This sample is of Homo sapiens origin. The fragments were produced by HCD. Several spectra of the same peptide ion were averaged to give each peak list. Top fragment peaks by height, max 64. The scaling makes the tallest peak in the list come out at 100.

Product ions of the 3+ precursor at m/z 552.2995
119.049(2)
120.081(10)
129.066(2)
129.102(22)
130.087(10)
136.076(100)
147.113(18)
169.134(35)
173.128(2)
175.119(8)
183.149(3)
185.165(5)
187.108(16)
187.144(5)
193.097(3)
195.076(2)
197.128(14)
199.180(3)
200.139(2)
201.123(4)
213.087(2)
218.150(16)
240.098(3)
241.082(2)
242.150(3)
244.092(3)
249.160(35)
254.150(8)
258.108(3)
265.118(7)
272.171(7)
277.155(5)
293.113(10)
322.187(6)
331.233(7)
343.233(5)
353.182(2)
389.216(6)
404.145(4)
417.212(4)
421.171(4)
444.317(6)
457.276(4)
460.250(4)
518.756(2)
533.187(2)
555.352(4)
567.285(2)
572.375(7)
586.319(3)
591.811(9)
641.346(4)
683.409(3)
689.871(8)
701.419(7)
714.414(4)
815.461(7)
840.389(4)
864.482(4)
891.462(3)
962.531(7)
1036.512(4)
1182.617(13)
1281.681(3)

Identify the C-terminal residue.
K, that is, lysine.

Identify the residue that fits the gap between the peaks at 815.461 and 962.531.
Peak-to-peak difference 147.070; matches phenylalanine (F), residue mass 147.068.

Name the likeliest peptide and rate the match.
IYPVGYFTKENPVK (99%)

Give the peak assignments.
Imm-F: 120.081
y1-H2O: 129.102
y1-NH3: 130.087
Imm-Y: 136.076
y1: 147.113
PV-CO internal: 169.134
PV internal: 197.128
EN internal: 244.092
a2: 249.160
PVG internal: 254.150
b2: 277.155
y3: 343.233
YPVG internal: 417.212
y4: 457.276
y12^3: 460.250
y5: 586.319
y10^2: 591.811
y11^2: 641.346
y12^2: 689.871
y6: 714.414
y7: 815.461
y8: 962.531
y10: 1182.617
y11: 1281.681